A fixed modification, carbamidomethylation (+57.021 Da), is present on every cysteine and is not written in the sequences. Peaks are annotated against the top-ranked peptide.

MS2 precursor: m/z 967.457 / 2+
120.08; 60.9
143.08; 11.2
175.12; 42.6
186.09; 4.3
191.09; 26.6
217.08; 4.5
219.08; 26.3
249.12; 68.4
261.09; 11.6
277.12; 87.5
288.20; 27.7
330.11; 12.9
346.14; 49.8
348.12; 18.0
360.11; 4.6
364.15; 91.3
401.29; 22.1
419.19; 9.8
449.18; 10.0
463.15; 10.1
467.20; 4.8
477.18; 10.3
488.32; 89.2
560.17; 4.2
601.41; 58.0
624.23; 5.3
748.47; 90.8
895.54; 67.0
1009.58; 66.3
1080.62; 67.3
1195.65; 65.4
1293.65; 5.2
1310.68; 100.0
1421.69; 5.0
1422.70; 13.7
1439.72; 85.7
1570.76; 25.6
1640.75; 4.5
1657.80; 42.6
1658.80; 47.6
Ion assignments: {"y1": 175.12, "y2": 288.20, "y3": 401.29, "y4": 488.32, "y5": 601.41, "y6": 748.47, "y7": 895.54, "y8": 1009.58, "y9": 1080.62, "y10": 1195.65, "y11": 1310.68, "y12": 1439.72, "y13": 1570.76, "y14": 1657.80, "b2": 277.12, "b3": 364.15, "b5": 624.23, "y11-NH3": 1293.65, "y12-NH3": 1422.70, "b3-H2O": 346.14, "a2": 249.12, "internal SM-CO": 191.09, "internal ES": 217.08, "internal SM": 219.08, "internal ME": 261.09, "internal ESM-H2O": 330.11, "internal ESM": 348.12, "internal EDD": 360.11, "internal SMED": 463.15, "imm F": 120.08, "y14 M+1": 1658.80}
Best candidate: FESMEDDANFFLSLIR (99%)
PTMs: none | Molecular formula: C87H128N20O28S | Share of listed intensity explained: 96% | Bonds covered: 14 of 15 | Protein's organism: Homo sapiens | Residues the ladder does not order: F1-E2

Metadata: Sample organism: Homo sapiens. Digestion of the proteins employed trypsin. Dissociation method: HCD.